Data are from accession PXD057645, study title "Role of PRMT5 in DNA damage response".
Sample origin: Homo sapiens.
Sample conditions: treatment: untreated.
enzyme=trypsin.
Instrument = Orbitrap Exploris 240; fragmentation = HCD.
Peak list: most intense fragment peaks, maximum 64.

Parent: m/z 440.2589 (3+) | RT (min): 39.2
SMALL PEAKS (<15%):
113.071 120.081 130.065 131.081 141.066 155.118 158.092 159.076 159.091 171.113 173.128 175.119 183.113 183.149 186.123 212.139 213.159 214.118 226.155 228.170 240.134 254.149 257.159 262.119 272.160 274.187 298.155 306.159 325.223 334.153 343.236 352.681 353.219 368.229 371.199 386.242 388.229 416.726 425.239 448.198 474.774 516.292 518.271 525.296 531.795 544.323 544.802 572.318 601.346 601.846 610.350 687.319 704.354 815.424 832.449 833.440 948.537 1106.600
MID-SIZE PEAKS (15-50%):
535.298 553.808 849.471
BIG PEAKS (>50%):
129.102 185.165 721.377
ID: VLGTVKWFNVR
ID confidence: very strong, 99%
Mods: none
Molecular formula: C63H99N17O14
Calculated mass: 1317.7557 Da
Intensity explained: 76%
Backbone bonds with an ion: 10 of 10
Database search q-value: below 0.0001
Observed mass: 1317.755 Da
Ions assigned: y1 at 175.119, y2 at 274.187, y3 at 388.229, y4 at 535.298, y5 at 721.377, y6 at 849.471, y6++ at 425.239, y7 at 948.537, y7++ at 474.774, y8++ at 525.296, y9 at 1106.600, y9++ at 553.808, y10++ at 610.350, b2 at 213.159, y1-NH3 at 158.092, y2-NH3 at 257.159, y3-NH3 at 371.199, y4-NH3 at 518.271, y5-NH3 at 704.354, y5-NH3++ at 352.681, y6-NH3 at 832.449, y6-NH3++ at 416.726, y8-H2O++ at 516.292, y9-H2O++ at 544.802, y10-H2O++ at 601.346, b4-H2O at 353.219, a2 at 185.165, int GT-CO at 131.081, int GT-H2O at 141.066, int GT at 159.076, int LG at 171.113, int NV-CO at 186.123, int NV at 214.118, int VK at 228.170, int LGT-H2O at 254.149, int FN at 262.119, int LGT at 272.160, int WF-CO at 306.159, int WF at 334.153, int WFN at 448.198, F immonium at 120.081, W immonium at 159.091, y10-H2O++ 13C at 601.846